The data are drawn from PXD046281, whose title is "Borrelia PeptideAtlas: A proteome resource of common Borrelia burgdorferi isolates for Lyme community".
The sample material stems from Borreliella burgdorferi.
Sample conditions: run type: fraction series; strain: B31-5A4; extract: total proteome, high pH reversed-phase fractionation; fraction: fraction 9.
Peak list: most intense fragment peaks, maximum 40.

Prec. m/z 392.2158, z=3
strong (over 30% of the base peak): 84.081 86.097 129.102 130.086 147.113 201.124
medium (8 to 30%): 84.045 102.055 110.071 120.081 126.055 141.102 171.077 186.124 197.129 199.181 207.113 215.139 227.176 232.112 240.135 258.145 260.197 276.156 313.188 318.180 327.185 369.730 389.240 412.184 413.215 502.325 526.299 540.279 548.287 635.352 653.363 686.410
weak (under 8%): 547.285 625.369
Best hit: LLKS[+79.9663]IIS[+79.9663]LK [near certain]
Elemental formula: C48H93N11O18P2
Error: +6.8 ppm
Explained intensity: 47%
Observed mass: 1173.626 Da
Order not fixed by the main ion series: K3-S4, I6-S7
Fragment annotation: 84.08 (imm(K-NH3)); 86.10 (imm(L/I)); 129.10 (y1-H2O+); 130.09 (y1-NH3+); 147.11 (y1+); 199.18 (a2+); 227.18 (b2+); 260.20 (y2+); 318.18 (b5++); 327.19 (y5++); 540.28 (y4+); 635.35 (b5+); 653.36 (y5+)